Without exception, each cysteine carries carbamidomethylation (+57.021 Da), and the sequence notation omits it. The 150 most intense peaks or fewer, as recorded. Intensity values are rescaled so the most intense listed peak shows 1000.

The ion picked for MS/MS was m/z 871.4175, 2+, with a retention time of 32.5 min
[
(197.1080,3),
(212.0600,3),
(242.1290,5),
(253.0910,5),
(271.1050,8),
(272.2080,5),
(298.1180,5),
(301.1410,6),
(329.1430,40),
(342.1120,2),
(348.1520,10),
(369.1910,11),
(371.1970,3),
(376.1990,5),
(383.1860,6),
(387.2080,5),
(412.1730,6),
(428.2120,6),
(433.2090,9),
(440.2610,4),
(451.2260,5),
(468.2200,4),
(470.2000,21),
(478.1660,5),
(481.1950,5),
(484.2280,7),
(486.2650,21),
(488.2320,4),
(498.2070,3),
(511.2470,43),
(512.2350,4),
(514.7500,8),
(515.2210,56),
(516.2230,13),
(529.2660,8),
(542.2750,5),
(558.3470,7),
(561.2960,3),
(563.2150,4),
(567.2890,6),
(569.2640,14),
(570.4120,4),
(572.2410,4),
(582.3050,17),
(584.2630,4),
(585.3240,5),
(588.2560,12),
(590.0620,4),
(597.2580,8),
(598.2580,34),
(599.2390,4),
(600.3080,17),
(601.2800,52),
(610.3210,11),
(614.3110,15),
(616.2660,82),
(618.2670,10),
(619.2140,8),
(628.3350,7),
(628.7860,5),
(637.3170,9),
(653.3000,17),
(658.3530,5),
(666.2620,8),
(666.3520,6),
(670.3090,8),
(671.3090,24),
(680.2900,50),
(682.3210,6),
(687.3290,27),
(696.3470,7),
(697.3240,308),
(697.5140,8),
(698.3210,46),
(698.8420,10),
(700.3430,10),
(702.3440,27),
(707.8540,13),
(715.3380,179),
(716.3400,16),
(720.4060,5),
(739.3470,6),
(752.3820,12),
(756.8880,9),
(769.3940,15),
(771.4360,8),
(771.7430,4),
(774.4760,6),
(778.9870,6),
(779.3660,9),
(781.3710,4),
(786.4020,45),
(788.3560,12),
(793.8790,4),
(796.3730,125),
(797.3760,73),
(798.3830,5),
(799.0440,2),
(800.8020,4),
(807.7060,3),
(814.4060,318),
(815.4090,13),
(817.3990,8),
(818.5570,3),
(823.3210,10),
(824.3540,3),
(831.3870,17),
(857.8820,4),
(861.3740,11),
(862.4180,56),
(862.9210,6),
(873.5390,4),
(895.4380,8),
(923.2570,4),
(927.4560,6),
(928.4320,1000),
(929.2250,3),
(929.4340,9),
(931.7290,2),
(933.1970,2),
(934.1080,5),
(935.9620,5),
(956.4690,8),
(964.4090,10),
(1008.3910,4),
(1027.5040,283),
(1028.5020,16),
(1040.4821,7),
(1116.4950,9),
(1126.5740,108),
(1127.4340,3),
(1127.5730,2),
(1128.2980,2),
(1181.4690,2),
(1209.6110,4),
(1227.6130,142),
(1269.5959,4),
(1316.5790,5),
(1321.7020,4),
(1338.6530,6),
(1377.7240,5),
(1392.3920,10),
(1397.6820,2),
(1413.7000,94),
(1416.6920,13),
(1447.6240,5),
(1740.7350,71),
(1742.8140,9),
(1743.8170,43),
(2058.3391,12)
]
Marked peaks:
y5 601.28
y6 702.34
y7 831.39
y8 928.43
y9 1027.50
y10 1126.57
y11 1227.61
y11^2 614.31
y12 1413.70
y13^2 756.89
b3 329.14
b4 515.22
b5 616.27
b6 715.34
b7 814.41
b9 1040.48
y5-NH3 584.26
y11-H2O 1209.61
y12-NH3^2 698.84
b5-H2O 598.26
b5-NH3 599.24
b6-H2O 697.32
prec-H2O^2 862.42
b4 13C 516.22
b6-H2O 13C 698.32
b6 13C 716.34
b7 13C 815.41
prec-H2O^2 13C 862.92
y8 13C 929.43
y9 13C 1028.50
y10 13C 1127.57
What it could be:
  DNVWTVVPETPEEAR	almost certain
Modified residues: none | Theoretical neutral mass: 1740.8319 Da | Explained intensity: 70% | Taxon: Periconia digitata | Neutral mass: 1740.820 Da | Residues the ladder does not order: D1-N2, P11-R15

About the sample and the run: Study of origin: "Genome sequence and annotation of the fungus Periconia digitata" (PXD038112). The sample was obtained from Periconia digitata. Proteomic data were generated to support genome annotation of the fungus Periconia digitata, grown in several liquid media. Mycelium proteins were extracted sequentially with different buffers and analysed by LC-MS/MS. The sample was digested using trypsin. The instrument used was timsTOF Pro.